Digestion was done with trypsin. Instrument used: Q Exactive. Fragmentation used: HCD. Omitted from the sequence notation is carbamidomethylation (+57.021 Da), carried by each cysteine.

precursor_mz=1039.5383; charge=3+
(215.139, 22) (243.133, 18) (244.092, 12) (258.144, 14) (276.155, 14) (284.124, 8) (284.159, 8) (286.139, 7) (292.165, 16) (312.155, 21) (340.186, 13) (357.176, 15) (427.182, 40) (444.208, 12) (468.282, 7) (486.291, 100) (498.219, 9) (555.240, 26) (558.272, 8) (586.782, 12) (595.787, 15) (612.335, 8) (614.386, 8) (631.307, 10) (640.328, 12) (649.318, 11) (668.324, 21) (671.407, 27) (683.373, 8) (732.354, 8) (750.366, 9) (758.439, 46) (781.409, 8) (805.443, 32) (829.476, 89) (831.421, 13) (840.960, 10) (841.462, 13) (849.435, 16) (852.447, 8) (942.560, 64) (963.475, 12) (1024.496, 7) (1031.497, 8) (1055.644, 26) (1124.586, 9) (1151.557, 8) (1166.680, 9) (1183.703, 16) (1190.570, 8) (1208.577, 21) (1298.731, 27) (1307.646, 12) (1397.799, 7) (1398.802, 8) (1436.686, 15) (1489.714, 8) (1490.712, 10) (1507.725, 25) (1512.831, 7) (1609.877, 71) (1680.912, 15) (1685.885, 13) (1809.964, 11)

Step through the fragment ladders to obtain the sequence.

The uncharged mass of the precursor at m/z 1039.5383 (3+) is 3115.593 Da.

y-ion series, C-terminus onward, starting at 19.018 (water plus a proton):
y2 276.155: +257.137 = a gap consistent with E + K, or R + T
y4 486.291: +210.136 = a gap consistent with L/I + P
y5 614.386: +128.095 = K
y6 671.407: +57.021 = G
y7 758.439: +87.032 = S
y8 829.476: +71.037 = A
y9 942.560: +113.084 = L/I
y10 1055.644: +113.084 = L/I
y11 1183.703: +128.059 = Q
y12 1298.731: +115.028 = D
y13 1397.799: +99.068 = V
y14 1512.831: +115.032 = D
y15 1609.877: +97.046 = P
y16 1680.912: +71.035 = A
y17 1809.964: +129.052 = E
Intact peptide (MH+) less the final y ion: 1306.64 = residues left unassigned

b ladder from the N-terminus, baseline proton = 1.007:
b2 243.133: +242.126 = a gap consistent with E + L/I, or K + N
b(n) 649.318: +406.185 = residues left unassigned
b(n) 750.366: +101.048 = T
b(n) 849.435: +99.069 = V
b(n) 963.475: +114.040 = N
b(n) 1151.557: +188.082 = a gap consistent with S + T
b(n) 1208.577: +57.020 = G
b(n) 1307.646: +99.069 = V
b(n) 1436.686: +129.040 = E
b(n) 1507.725: +71.039 = A

Together the steps give <gap 242.126><gap 406.185>TVN<gap 188.082>GVEAPDVDQLLASGK<gap 210.136><gap 257.137>, with each open stretch written as its mass. Read L as L or I.

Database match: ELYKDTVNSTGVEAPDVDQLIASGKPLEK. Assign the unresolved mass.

EL accounts for the 242.126 gap (calc. 242.127).
YKD accounts for the 406.185 gap (calc. 406.185).
ST accounts for the 188.082 gap (calc. 188.080).
PL accounts for the 210.136 gap (calc. 210.137).
EK accounts for the 257.137 gap (calc. 257.138).
The peptide's calculated mass is 3115.592 Da.

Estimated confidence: 0.99
Peak assignments:
486.29	y4
829.48	y8
1609.88	y15
942.56	y9
758.44	y7
427.18	int. PDVD
805.44	y15²⁺
1298.73	y12
671.41	y6
1055.64	y10
555.24	int. PDVDQ
1507.73	b14
215.14	a2
1208.58	b11
668.32	int. PDVDQL
312.16	int. PDV
243.13	b2
292.17	int. YK
1183.70	y11
849.44	b7
1436.69	b13
357.18	int. DQL
595.79	b11-H2O²⁺
1680.91	y16
258.14	y2-H2O
276.16	y2
841.46	y16²⁺+i
340.19	int. PLE
831.42	b7-H2O
1307.65	b12
963.48	b8
244.09	int. DQ
649.32	b5
1809.96	y17
631.31	b5-H2O
1490.71	b14-H2O+i
840.96	y16²⁺
1166.68	y11-NH3
750.37	b6
1190.57	b11-H2O
1489.71	b14-H2O
284.12	int. APD
732.35	b6-H2O
614.39	y5
1151.56	b10
1398.80	y13+i
1397.80	y13
1512.83	y14
286.14	int. GVE
468.28	y4-H2O